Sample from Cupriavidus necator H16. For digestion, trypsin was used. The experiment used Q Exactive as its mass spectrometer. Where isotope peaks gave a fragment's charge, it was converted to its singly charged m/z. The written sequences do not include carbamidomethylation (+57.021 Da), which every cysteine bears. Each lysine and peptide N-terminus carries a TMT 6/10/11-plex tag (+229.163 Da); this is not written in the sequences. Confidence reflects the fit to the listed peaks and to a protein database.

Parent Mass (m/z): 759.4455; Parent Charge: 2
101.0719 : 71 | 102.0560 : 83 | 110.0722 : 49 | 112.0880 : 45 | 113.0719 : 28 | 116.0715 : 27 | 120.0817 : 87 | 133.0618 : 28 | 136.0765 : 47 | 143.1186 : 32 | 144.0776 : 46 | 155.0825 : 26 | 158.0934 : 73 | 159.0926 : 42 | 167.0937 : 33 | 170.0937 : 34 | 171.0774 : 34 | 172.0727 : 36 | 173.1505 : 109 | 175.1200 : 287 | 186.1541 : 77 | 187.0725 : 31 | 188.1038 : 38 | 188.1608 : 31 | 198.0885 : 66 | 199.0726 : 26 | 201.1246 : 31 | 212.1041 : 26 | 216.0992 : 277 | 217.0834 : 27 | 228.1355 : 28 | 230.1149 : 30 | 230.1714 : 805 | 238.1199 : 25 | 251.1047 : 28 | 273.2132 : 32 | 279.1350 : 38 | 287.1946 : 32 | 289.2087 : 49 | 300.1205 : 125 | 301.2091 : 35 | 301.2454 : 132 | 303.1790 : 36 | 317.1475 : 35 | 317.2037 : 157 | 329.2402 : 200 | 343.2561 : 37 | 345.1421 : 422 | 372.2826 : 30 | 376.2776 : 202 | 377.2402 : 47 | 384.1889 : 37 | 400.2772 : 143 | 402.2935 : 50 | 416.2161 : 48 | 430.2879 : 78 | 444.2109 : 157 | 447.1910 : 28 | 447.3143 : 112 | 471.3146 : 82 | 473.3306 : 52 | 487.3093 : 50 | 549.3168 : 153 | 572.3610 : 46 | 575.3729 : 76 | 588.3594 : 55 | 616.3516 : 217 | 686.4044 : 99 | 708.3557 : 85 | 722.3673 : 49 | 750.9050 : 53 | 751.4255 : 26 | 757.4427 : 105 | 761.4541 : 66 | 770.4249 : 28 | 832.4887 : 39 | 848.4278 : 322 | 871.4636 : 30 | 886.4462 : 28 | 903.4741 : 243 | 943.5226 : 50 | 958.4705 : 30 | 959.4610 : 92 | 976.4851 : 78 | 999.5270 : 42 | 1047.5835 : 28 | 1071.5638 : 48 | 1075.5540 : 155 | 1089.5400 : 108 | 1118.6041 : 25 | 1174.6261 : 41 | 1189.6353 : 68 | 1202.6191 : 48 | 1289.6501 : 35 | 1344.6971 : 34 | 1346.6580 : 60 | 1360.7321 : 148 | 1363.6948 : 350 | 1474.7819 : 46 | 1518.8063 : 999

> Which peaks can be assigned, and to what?
y1 at 376.2776, y2 at 447.3143, y3 at 575.3729, y4 at 761.4541, y5 at 832.4887, y7 at 1047.5835, b1 at 329.2402, b2 at 400.2772, b3 at 471.3146, b4 at 572.3610, b5 at 686.4044, b6 at 757.4427, b7 at 943.5226, y2-NH3 at 430.2879, a1 at 301.2454, a2 at 372.2826, immonium Q at 101.0719, immonium W at 159.0926, cleaved tag at 230.1714

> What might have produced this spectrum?
VAATNAWQAK
Certainty: 0.99